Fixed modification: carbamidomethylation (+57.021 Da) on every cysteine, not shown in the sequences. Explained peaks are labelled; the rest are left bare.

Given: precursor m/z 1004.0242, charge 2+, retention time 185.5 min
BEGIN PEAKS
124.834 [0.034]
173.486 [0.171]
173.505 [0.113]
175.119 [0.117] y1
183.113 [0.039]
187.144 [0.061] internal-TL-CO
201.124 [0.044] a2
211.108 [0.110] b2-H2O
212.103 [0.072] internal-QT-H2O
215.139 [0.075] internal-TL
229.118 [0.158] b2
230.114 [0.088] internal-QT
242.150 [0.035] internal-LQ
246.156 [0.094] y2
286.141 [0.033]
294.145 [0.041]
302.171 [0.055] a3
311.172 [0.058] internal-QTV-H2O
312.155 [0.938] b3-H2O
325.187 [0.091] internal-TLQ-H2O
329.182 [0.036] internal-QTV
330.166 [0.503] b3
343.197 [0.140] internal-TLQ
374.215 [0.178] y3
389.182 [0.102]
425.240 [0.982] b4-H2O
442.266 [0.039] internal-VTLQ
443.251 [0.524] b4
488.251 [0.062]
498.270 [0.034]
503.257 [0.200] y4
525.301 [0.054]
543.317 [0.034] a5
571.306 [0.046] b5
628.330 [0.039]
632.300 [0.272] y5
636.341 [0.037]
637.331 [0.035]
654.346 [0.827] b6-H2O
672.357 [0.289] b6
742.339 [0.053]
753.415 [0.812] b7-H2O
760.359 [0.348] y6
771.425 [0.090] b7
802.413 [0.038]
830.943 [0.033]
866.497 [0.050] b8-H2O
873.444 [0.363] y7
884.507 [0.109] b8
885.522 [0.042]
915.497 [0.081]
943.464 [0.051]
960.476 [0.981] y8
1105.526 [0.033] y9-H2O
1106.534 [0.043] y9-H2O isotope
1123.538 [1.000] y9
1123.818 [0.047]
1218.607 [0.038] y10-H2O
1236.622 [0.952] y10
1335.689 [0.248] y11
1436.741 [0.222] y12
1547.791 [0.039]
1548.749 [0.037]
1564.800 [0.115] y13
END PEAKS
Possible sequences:
  [Acetyl]-SVTLQTVLYSLQEEQAR, probability 99%
Modified residues: acetylation on the N-terminus | Elemental formula: C87H143N23O31 | Precursor mass error: +0.9 ppm | Matched intensity: 90% | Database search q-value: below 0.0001 | Source protein: Interferon-induced 35 kDa protein homolog (Ifi35, Q9D8C4) | Neutral mass: 2006.034 Da | Residues whose order the peaks leave open: S1-V2

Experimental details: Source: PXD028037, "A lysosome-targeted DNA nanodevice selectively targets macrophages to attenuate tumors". The sample is from Mus musculus. Protease: trypsin. Peptides were fragmented with HCD and the spectra were recorded on Orbitrap Fusion Lumos.